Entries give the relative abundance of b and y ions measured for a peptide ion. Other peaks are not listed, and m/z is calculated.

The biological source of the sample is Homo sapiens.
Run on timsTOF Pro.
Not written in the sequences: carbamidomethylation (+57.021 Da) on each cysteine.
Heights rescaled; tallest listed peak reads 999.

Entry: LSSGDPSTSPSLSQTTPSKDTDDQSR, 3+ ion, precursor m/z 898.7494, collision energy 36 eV
1. 460.204	346 (b5)
2. 574.763	442 (y10(2+))
3. 745.336	96 (b8)
4. 832.368	553 (b9)
5. 836.338	72 (y7)
6. 931.940	378 (y17(2+))
7. 975.456	366 (y18(2+))
8. 1069.496	283 (y20(2+))
9. 1118.022	999 (y21(2+))

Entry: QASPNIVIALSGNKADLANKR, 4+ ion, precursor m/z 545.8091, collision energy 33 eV
1. 394.225	625 (y7(2+))
2. 488.294	414 (y4)
3. 498.231	763 (b5)
4. 515.294	536 (y9(2+))
5. 587.320	674 (y11(2+))
6. 601.378	520 (y5)
7. 611.315	309 (b6)
8. 643.862	999 (y12(2+))
9. 679.381	674 (y13(2+))
10. 710.383	89 (b7)
11. 716.405	707 (y6)
12. 735.923	520 (y14(2+))
13. 787.442	593 (y7)
14. 915.537	495 (y8)
15. 1086.601	439 (y10)
16. 1357.755	341 (y13)

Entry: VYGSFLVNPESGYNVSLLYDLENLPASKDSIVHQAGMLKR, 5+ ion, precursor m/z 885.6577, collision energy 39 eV
1. 320.160	593 (b3)
2. 470.761	606 (y8(2+))
3. 554.261	517 (b5)
4. 604.360	641 (y5)
5. 620.353	675 (y11(2+))
6. 667.345	510 (b6)
7. 675.397	503 (y6)
8. 677.867	641 (y12(2+))
9. 766.413	462 (b7)
10. 803.456	469 (y7)
11. 869.475	999 (y16(2+))
12. 880.456	538 (b8)
13. 926.017	393 (y17(2+))
14. 940.515	145 (y8)
15. 983.039	772 (y18(2+))
16. 1039.583	455 (y9)
17. 1047.560	661 (y19(2+))
18. 1104.102	413 (y20(2+))
19. 1243.147	896 (y22(2+))
20. 1299.689	538 (y23(2+))
21. 1413.668	565 (b13)